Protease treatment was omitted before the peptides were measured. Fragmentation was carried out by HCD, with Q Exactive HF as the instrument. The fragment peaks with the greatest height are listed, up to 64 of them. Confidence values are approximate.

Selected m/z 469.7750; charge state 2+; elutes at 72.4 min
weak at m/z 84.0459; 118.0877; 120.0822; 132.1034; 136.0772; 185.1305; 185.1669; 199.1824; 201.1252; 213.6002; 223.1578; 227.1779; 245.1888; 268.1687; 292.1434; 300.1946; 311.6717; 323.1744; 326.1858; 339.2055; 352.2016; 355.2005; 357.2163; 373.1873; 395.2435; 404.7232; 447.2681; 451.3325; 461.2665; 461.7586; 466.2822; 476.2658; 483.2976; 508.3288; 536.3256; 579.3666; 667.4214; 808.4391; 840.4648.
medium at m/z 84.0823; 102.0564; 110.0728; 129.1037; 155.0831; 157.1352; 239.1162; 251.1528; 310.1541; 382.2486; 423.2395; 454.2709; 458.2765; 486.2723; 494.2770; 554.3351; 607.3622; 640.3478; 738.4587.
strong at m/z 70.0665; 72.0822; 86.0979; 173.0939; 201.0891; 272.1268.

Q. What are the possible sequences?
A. AEALATHIL (very strong)

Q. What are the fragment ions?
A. 132.1034 y1 +L | 245.1888 y2 +I | 382.2486 y3 +H | 483.2976 y4 +T | 554.3351 y5 +A | 667.4214 y6 +L | 738.4587 y7 +A | 201.0891 b2 +AE | 272.1268 b3 +A | 227.1779 y2-H2O | 536.3256 y5-H2O | 173.0939 a2 | 157.1352 internal AL-CO | 185.1305 internal AL | 223.1578 internal HI-CO | 239.1162 internal TH | 251.1528 internal HI | 292.1434 internal ATH-H2O | 310.1541 internal ATH | 352.2016 internal THI | 357.2163 internal ALAT | 423.2395 internal LATH | 84.0459 E-H2O immonium | 86.0979 L/I immonium | 102.0564 E immonium | 110.0728 H immonium

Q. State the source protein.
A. A-kinase anchor protein 11 (AKAP11, Q9UKA4), residues 1199 to 1207.